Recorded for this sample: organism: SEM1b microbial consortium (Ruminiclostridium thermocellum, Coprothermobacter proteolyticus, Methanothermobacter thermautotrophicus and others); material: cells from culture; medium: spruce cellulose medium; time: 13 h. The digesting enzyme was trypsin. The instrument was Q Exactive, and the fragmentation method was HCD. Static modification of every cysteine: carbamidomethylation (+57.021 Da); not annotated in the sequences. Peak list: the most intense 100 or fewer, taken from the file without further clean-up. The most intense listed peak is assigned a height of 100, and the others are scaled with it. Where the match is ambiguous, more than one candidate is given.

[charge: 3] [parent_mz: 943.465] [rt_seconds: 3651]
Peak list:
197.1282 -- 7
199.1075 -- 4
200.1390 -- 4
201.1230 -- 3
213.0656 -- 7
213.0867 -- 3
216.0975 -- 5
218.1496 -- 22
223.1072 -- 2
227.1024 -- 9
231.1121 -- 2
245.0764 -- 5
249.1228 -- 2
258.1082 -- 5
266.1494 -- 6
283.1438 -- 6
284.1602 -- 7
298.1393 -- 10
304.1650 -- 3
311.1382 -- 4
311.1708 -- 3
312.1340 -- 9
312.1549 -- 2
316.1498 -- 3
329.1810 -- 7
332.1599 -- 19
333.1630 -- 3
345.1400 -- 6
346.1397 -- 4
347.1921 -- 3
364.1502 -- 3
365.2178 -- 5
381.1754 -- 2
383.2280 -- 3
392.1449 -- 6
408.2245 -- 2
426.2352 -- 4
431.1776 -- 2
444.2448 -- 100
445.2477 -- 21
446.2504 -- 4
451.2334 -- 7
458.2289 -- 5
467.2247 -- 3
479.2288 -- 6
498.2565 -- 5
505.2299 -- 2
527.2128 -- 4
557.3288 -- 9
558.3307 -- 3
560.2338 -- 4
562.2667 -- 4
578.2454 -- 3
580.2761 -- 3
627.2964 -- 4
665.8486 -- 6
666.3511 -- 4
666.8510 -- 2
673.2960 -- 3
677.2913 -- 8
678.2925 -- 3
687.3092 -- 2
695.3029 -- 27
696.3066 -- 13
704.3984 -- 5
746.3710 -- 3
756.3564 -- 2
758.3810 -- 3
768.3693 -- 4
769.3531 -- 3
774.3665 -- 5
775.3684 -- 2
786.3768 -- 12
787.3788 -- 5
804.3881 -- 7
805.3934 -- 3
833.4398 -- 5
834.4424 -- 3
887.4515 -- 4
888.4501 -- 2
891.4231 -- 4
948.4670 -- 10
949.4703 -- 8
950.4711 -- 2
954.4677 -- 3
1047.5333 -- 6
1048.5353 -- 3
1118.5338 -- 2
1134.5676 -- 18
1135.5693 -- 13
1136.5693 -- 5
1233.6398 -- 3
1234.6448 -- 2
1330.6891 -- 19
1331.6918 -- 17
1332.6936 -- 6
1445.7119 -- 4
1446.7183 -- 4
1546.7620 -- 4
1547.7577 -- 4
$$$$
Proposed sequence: LSQEW[+3.9949]GVPAYFTDPVSVDEFIPEAK
Confidence in the match: 0.85
Mods: oxidation to kynurenine on W5
Chemical formula: C131H190N28O42
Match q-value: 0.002
From protein: Probable butyrate kinase (buk, B5Y8N0)
Residues whose order the peaks leave open: L1-S2, W5-V7, P8-F11, A24-K25
Peaks accounted for:
| m/z | ion |
|---|---|
| 197.1282 | int. VP |
| 199.1075 | int. PE-CO |
| 200.1390 | y2-H2O |
| 201.1230 | b2 |
| 213.0867 | int. DP |
| 216.0975 | int. SQ |
| 218.1496 | y2 |
| 227.1024 | int. PE |
| 231.1121 | int. FT-H2O |
| 245.0764 | int. DE |
| 249.1228 | int. FT |
| 258.1082 | int. QE |
| 266.1494 | int. PVS-H2O |
| 283.1438 | int. YF-CO |
| 284.1602 | int. PVS |
| 298.1393 | int. PEA |
| 311.1382 | int. YF |
| 311.1708 | b3-H2O |
| 312.1549 | b3-NH3 |
| 329.1810 | b3 |
| 332.1599 | int. PAY |
| 333.1630 | int. PAY iso1 |
| 345.1400 | int. SQE |
| 346.1397 | int. FTD-H2O |
| 347.1921 | y3 |
| 364.1502 | int. FTD |
| 383.2280 | int. PVSV |
| 392.1449 | int. DEF |
| 426.2352 | y4-H2O |
| 431.1776 | int. SVDE |
| 444.2448 | y4 |
| 445.2477 | y4 iso1 |
| 446.2504 | y4 iso2 |
| 458.2289 | b4 |
| 479.2288 | int. PAYF |
| 498.2565 | int. PVSVD |
| 505.2299 | int. DEFI |
| 527.2128 | int. YFTD |
| 557.3288 | y5 |
| 558.3307 | y5 iso1 |
| 580.2761 | int. PAYFT |
| 627.2964 | int. PVSVDE |
| 665.8486 | y12++ |
| 666.3511 | y12++ iso1 |
| 666.8510 | y12++ iso2 |
| 687.3092 | b6-H2O |
| 695.3029 | int. PAYFTD |
| 696.3066 | int. PAYFTD iso1 |
| 704.3984 | y6 |
| 786.3768 | b7-H2O |
| 787.3788 | b7-H2O iso1 |
| 804.3881 | b7 |
| 805.3934 | b7 iso1 |
| 833.4398 | y7 |
| 834.4424 | y7 iso1 |
| 948.4670 | y8 |
| 949.4703 | y8 iso1 |
| 950.4711 | y8 iso2 |
| 954.4677 | b9-H2O |
| 1047.5333 | y9 |
| 1048.5353 | y9 iso1 |
| 1134.5676 | y10 |
| 1135.5693 | y10 iso1 |
| 1136.5693 | y10 iso2 |
| 1233.6398 | y11 |
| 1234.6448 | y11 iso1 |
| 1330.6891 | y12 |
| 1331.6918 | y12 iso1 |
| 1332.6936 | y12 iso2 |
| 1445.7119 | y13 |
| 1446.7183 | y13 iso1 |
| 1546.7620 | y14 |
| 1547.7577 | y14 iso1 |